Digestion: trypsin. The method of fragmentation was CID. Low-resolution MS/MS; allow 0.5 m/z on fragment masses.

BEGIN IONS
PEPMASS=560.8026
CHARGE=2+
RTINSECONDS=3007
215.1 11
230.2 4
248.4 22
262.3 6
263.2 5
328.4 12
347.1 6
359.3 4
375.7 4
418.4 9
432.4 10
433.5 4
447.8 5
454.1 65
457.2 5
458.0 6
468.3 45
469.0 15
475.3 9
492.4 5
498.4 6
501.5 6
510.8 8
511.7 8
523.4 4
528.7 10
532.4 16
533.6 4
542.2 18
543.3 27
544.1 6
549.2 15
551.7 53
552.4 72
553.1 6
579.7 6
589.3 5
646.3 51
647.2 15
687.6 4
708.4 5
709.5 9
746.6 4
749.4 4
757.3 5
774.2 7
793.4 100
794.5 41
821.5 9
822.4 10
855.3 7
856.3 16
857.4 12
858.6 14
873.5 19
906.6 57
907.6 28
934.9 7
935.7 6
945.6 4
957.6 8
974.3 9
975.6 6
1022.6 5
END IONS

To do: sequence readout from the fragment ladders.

A precursor at m/z 560.8026 with charge 2+ means a neutral mass of 1119.591 Da.

The y ladder begins at 19.018 (water plus a proton) and is read from the C-terminus:
y2 248.4: +229.4 = maybe D + N, or K/Q + T; order not shown
y4 418.4: +170.0 = maybe A + V, or G + L/I; order not shown
y5 532.4: +114.0 = N
y6 646.3: +113.9 = N
y7 793.4: +147.1 = F
y8 906.6: +113.2 = L/I
Gap between the last y ion and the whole peptide (MH+): 214.0 = maybe D + V, or L/I + T; order not shown

Starting from a proton (1.007), the b series reads from the N-terminus:
b2 215.1: +214.1 = maybe D + V, or L/I + T; order not shown
b3 328.4: +113.3 = L/I
b4 475.3: +146.9 = F
b5 589.3: +114.0 = N
b 873.5: +284.2 = maybe F + H, or H + M(+15.99), or K/Q + R; order not shown
b 974.3: +100.8 = T
From the end of the b ladder to the whole peptide (MH+, less water): 128.3 = K/Q

Together the steps give {214.1}LFNN{170.0}T(K/Q), with each open stretch written as its mass. Mass does not tell L from I, so L stands for either.

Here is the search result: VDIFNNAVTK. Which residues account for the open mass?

VD accounts for the 214.1 gap (calc. 214.095).
AV accounts for the 170.0 gap (calc. 170.106).
Peptide mass: 1119.592 Da (calculated).

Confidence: near certain, 99%
Fragment assignments:
  248.4 y2+
  418.4 y4+
  532.4 y5+
  646.3 y6+
  793.4 y7+
  906.6 y8+
  454.1 y8++
  215.1 b2+
  328.4 b3+
  475.3 b4+
  589.3 b5+
  873.5 b8+
  974.3 b9+
  230.2 y2-H2O+
  757.3 b7-NH3+
  957.6 b9-NH3+
  551.7 p-H2O++
  533.6 y5+ M+1
  647.2 y6+ M+1
  794.5 y7+ M+1
  907.6 y8+ M+1